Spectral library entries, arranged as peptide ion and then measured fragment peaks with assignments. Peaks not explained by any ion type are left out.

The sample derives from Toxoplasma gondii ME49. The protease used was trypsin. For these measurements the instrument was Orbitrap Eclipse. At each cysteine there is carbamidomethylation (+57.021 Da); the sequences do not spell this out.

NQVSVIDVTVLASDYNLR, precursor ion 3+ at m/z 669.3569
136.075  5 immonium Y
173.129  5 int(VT-CO)
175.119  8 y1+
187.107  5 int(VS)
201.123  7 int(VT)
226.082  8 b2-NH3+
243.109  28 b2+
325.151  4 b3-NH3+
342.177  17 b3+
411.203  5 b4-H2O+
415.220  5 int(SVID)
429.213  5 b4+
510.271  14 b5-H2O+
565.310  31 y4+
641.361  13 b6+
680.339  18 y5+
756.389  17 b7+
767.368  74 y6+
820.401  6 y7-H2O+
838.407  100 y7+
855.450  5 b8+
933.475  5 y8-H2O+
934.470  5 y8-NH3+
938.493  22 b9-H2O+
951.490  73 y8+
956.504  5 b9+
1050.554  15 y9+
1151.606  11 y10+
Posterior probability: 0.99

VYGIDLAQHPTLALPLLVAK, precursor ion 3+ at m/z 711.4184
110.071  10 immonium H
129.102  8 y1-H2O+
136.075  100 immonium Y
147.113  8 y1+
211.144  14 int(LP)
218.150  21 y2+
235.144  93 a2+
263.139  30 b2+
286.141  9 int(GID)
320.161  31 b3+
324.229  13 int(LPL)
423.298  7 int(PLLV)
636.907  12 y12++
640.442  24 y6+
792.996  11 y15++
850.514  22 y16++
851.014  34 y16++ 13C
935.564  45 y18++
936.066  89 y18++ 13C
1017.088  10 y19++
1038.698  11 y10+
1135.749  68 y11+
Posterior probability: 0.99

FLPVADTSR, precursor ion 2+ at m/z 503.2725
86.096  41 immonium L/I
120.081  60 immonium F
169.133  48 int(PV-CO)
175.119  21 y1+
197.128  22 int(PV)
233.165  38 a2+
363.200  18 y3+
373.195  43 y7++
478.229  9 y4+
549.263  84 y5+
745.384  100 y7+
Posterior probability: 0.99

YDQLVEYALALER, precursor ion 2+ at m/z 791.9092
101.071  12 immonium Q
136.075  18 immonium Y
175.119  11 y1+
214.155  4 int(QL-CO)
229.119  3 int(VE)
242.150  6 int(QL)
244.093  7 int(DQ)
251.103  4 a2+
279.098  12 b2+
357.177  7 int(DQL)
389.146  3 b3-H2O+
407.157  41 b3+
417.246  6 y3+
488.283  13 y4+
492.244  5 a4+
520.242  13 b4+
601.368  12 y5+
619.313  3 b5+
643.859  5 y11-H2O++
672.406  21 y6+
835.470  48 y7+
946.497  6 y8-H2O+
964.512  100 y8+
1063.581  92 y9+
1176.664  35 y10+
1287.700  4 y11-NH3+
1304.718  5 y11+
1419.756  5 y12+
Posterior probability: 0.99

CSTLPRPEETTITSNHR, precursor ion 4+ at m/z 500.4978
110.071  12 immonium H
133.042  12 a1+
175.119  28 y1+
187.144  21 int(TL-CO)
215.139  8 int(TL)
220.075  16 a2+
248.070  13 b2+
307.655  12 y5++
331.107  16 b3-H2O+
349.118  14 b3+
426.223  9 y3+
513.255  48 y4+
597.281  12 y5-NH3+
609.303  12 int(PRPEE)
614.302  100 y5+
727.384  25 y6+
769.391  57 y13++
787.388  14 b14++
Posterior probability: 0.99